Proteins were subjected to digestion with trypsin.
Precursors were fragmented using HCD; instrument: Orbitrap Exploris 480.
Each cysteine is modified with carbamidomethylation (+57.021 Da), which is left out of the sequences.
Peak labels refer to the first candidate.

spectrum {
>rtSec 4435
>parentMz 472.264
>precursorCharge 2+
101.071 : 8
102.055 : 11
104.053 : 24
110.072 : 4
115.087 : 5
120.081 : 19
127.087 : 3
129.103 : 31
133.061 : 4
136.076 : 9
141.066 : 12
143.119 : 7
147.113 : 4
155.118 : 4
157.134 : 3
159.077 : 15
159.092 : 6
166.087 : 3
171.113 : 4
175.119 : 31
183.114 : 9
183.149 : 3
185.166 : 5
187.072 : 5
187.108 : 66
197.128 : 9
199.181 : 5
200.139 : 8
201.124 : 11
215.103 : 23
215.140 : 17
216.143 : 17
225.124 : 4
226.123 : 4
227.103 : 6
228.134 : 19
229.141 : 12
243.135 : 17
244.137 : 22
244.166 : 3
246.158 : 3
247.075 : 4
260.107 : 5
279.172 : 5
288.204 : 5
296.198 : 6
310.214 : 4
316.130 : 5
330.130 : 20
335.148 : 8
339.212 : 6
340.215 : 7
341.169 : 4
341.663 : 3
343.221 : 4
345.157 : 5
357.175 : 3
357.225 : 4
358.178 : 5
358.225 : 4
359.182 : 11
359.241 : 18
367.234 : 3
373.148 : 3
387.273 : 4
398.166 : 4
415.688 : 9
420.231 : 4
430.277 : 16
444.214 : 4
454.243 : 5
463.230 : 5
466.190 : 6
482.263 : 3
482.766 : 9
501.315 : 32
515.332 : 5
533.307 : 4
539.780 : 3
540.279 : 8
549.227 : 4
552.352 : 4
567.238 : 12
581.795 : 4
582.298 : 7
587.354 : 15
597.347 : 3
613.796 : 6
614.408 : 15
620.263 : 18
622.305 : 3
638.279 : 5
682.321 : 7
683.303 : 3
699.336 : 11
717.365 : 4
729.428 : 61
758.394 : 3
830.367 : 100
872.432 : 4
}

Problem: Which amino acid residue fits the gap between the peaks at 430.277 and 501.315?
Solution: The residue mass of alanine (A) is 71.037, which matches the gap of 71.038.

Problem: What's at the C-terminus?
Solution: Residue: arginine (R).

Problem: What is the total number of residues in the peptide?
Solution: It contains 9 residues.

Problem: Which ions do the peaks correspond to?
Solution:
175.119	y1 +R
246.158	y2 +A
359.241	y3 +L
430.277	y4 +A
501.315	y5 +A
729.428	y7 +DL
215.103	b2 +DV
330.130	b3 +D
187.108	a2

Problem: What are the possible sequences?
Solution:
1. DVDLAALAR	very high

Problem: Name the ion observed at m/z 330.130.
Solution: It is b3 at m/z 330.130: the first 3 residues (DVD), charge 1+.

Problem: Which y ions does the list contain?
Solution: y1, y2, y3, y4, y5 and y7.